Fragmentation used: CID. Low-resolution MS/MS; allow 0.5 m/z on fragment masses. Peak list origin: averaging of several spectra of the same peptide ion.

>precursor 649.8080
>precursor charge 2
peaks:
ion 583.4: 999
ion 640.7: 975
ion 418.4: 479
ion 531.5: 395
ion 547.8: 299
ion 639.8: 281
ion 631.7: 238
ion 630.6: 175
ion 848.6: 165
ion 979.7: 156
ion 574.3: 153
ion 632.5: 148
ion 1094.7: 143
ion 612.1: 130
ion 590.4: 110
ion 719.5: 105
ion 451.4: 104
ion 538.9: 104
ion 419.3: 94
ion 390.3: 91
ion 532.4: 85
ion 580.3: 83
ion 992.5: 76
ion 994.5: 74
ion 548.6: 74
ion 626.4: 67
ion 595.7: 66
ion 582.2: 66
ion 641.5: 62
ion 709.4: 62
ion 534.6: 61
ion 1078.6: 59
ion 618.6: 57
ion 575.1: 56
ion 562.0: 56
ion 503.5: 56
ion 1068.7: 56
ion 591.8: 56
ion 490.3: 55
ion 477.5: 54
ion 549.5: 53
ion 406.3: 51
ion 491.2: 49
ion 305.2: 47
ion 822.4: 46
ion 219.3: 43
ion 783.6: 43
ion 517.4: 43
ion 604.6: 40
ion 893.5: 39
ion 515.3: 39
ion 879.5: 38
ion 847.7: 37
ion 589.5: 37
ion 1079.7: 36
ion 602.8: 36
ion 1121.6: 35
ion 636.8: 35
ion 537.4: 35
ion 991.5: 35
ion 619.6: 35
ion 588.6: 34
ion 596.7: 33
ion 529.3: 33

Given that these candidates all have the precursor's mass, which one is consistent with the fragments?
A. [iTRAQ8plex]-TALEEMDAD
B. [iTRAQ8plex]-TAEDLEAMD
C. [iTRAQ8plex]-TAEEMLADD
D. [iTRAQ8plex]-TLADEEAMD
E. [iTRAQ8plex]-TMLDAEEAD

It is A, [iTRAQ8plex]-TALEEMDAD. Matched b and y ion counts: 12 for A, 4 for B, 5 for C, 4 for D and 5 for E.

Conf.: confident
Assigned peaks: parent-H2O++ = 640.7 | b5 = 848.6 | b6 = 979.7 | b7 = 1094.7 | b3 = 590.4 | b4 = 719.5 | y4 = 451.4 | y5 = 580.3 | y6 = 709.4 | b2 = 477.5 | b1 = 406.3 | y7 = 822.4 | y8 = 893.5